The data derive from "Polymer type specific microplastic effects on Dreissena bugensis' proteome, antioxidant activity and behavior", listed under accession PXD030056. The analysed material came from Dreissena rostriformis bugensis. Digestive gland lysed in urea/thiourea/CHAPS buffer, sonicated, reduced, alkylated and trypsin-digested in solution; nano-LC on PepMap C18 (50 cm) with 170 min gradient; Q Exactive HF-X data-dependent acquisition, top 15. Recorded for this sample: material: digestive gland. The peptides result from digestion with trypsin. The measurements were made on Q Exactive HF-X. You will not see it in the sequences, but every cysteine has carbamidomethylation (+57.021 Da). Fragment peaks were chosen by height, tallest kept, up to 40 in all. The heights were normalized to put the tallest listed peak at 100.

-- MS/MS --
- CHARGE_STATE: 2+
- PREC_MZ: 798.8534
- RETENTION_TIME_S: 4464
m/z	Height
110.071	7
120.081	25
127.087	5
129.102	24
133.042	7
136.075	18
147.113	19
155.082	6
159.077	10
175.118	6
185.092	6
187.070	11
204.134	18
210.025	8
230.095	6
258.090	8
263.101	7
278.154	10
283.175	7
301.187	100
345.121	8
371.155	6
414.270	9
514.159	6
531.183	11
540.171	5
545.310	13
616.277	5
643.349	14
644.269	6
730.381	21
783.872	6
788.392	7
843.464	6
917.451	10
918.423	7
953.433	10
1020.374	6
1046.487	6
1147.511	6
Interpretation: CPSGEISCEYLPGK, probability 99%
Mods: only the fixed ones
Formula: C67H105N17O24S2
Mass error: -2.3 ppm
Backbone bonds with an ion: 9 of 13
Observed mass: 1595.692 Da
Order not shown by the fragments: C1-P2, G4-E5, S7-E9
Peak annotations: 127.087: int(PG-CO), 129.102: y1-H2O, 133.042: a1, 136.075: immonium Y, 147.113: y1, 155.082: int(PG), 159.077: int(GE-CO), 185.092: int(PS), 187.070: int(GE), 204.134: y2, 230.095: a2, 258.090: b2, 283.175: y3-H2O, 301.187: y3, 345.121: b3, 371.155: int(PSGE), 414.270: y4, 531.183: b5, 540.171: int(SCEY), 616.277: a6, 644.269: b6, 953.433: y8, 1020.374: b9